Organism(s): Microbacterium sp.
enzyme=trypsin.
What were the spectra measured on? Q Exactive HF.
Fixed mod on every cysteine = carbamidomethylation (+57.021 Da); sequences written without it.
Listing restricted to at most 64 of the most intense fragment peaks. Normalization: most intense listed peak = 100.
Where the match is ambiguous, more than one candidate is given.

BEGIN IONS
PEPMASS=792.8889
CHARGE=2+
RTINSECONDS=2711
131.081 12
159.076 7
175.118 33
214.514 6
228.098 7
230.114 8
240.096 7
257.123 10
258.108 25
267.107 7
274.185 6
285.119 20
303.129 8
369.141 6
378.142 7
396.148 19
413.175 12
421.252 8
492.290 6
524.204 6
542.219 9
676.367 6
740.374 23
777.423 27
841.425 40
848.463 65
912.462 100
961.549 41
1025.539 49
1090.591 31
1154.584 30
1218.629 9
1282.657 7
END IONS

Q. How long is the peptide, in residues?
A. It contains 15 residues.

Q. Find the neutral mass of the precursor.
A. It comes to 1583.763 Da, via (m/z − 1.00728) × 2.

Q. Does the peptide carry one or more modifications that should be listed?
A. Yes, it carries oxidation on M11.

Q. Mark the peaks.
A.
GT-CO internal 131.081
GT internal 159.076
y1 175.118
TQ internal 230.114
QE-H2O internal 240.096
QE internal 258.108
y2 274.185
b4-H2O 285.119
b4 303.129
b5-H2O 413.175
y3 421.252
y4 492.290
b6-H2O 542.219
y6 740.374
y7-CH4SO 777.423
y7 841.425
y8-CH4SO 848.463
y8 912.462
y9-CH4SO 961.549
y9 1025.539
y10-CH4SO 1090.591
y10 1154.584
y11 1282.657

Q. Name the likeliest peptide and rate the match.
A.
  GSGTQEIATTM(+15.99)AFVR: 99%